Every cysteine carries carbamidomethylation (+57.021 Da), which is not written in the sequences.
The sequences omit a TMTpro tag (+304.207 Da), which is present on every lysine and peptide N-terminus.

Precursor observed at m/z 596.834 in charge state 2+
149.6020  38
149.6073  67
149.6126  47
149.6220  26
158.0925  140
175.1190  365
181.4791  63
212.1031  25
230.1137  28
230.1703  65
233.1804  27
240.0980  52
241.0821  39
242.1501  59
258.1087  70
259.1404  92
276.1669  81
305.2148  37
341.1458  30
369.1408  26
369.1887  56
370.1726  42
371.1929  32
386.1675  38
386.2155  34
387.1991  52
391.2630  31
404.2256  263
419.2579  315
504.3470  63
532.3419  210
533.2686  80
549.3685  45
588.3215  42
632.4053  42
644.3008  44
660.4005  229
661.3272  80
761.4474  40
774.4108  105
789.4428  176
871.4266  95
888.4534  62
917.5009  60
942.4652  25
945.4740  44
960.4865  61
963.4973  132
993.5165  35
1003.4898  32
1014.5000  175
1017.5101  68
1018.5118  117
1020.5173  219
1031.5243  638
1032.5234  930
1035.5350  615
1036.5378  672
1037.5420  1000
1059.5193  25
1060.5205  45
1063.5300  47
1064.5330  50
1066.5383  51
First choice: NLQEQTR
Estimated confidence: high, 99%
Formula: C43[13C]7H86N14[15N]2O17 | Monoisotopic mass: 1191.6532 Da | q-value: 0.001 | Observed mass: 1191.653 Da | Residues the ladder does not order: none
Peak annotations:
m/z 158.0925: y(1)-17
m/z 175.1190: y(1)
m/z 259.1404: y(2)-17
m/z 276.1669: y(2)
m/z 305.2148: whole tag
m/z 371.1929: internal LQE
m/z 386.1675: internal QEQ
m/z 386.2155: y(3)-18
m/z 387.1991: y(3)-17
m/z 391.2630: a(1)
m/z 404.2256: y(3)
m/z 419.2579: b(1)
m/z 504.3470: a(2)
m/z 532.3419: b(2)
m/z 533.2686: y(4)
m/z 588.3215: prec-17^2+
m/z 632.4053: a(3)
m/z 644.3008: y(5)-17
m/z 660.4005: b(3)
m/z 661.3272: y(5)
m/z 761.4474: a(4)
m/z 774.4108: y(6)
m/z 789.4428: b(4)
m/z 917.5009: b(5)

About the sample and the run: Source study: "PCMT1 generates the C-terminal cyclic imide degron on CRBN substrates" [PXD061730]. Species in the dataset: Homo sapiens and Mus musculus. Proteolysis was carried out with trypsin. The fragmentation method was HCD, and the measurements were made on Orbitrap Eclipse.